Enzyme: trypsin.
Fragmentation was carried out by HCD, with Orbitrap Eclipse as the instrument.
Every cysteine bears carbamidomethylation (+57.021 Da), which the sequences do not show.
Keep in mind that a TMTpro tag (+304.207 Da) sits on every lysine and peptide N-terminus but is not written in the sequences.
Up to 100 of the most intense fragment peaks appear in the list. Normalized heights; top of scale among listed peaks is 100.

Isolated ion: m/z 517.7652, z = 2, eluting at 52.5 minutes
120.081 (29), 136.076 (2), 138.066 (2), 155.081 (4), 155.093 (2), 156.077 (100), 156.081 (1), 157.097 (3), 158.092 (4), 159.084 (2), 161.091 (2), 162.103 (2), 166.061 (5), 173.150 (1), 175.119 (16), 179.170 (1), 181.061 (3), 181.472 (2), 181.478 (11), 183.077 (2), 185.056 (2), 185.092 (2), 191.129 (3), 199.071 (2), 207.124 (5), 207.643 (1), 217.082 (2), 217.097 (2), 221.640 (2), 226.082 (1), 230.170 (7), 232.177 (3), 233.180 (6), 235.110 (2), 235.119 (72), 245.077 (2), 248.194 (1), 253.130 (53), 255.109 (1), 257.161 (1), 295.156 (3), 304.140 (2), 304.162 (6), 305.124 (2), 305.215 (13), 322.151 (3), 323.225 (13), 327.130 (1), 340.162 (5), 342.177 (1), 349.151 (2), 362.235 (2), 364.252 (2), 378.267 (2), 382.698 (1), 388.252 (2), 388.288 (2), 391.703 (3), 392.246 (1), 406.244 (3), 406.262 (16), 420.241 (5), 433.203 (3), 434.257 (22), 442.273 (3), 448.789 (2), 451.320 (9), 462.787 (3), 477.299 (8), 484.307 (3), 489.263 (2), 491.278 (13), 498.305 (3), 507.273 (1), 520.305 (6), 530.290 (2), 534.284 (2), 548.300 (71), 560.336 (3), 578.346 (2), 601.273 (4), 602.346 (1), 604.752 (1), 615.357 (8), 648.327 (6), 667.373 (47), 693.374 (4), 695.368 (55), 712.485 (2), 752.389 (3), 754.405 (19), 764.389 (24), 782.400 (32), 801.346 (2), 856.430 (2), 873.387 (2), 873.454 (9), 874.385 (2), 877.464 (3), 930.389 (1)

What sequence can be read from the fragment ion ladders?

Precursor neutral mass is 1033.516 Da (m/z 517.7652, charge state 2+).

y series (read from the C-terminus; start 19.018, water plus a proton):
y1 156.077: +137.059 = H
y2 253.130: +97.053 = P
y3 340.162: +87.032 = S
y? 601.273: +261.111 = a gap, perhaps F + N
Gap from the last y ion to MH+: 433.25 = E with the terminal +304.21

b-ion series, N-terminus onward, starting at 1.007 (a proton):
b1 434.257: +433.250 = E with the terminal +304.21
b2 491.278: +57.021 = G
b3 548.300: +57.022 = G
b4 695.368: +147.068 = F
b5 782.400: +87.032 = S
How far from the last b ion to MH+ minus water? 234.11 = a gap, perhaps A + Y, or F + S, or H + P

The peptide matched here is EGGFSPH; its mass is calculated as 1033.515 Da.

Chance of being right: 98%
Assignments: immonium F = 120.081 | y(1)-H2O+ = 138.066 | y(1)+ = 156.077 | internal-SP-CO = 157.097 | internal-SP = 185.092 | internal-FS-H2O = 217.097 | internal-FS = 235.110 | y(2)-H2O+ = 235.119 | y(2)+ = 253.130 | intact tag = 305.215 | y(3)-H2O+ = 322.151 | y(3)+ = 340.162 | internal-GGFS = 349.151 | a(1)+ = 406.262 | b(1)+ = 434.257 | b(2)+ = 491.278 | a(3)+ = 520.305 | b(3)-H2O+ = 530.290 | b(3)+ = 548.300 | y(6)+ = 601.273 | a(4)+ = 667.373 | b(4)+ = 695.368 | a(5)+ = 754.405 | b(5)-H2O+ = 764.389 | b(5)+ = 782.400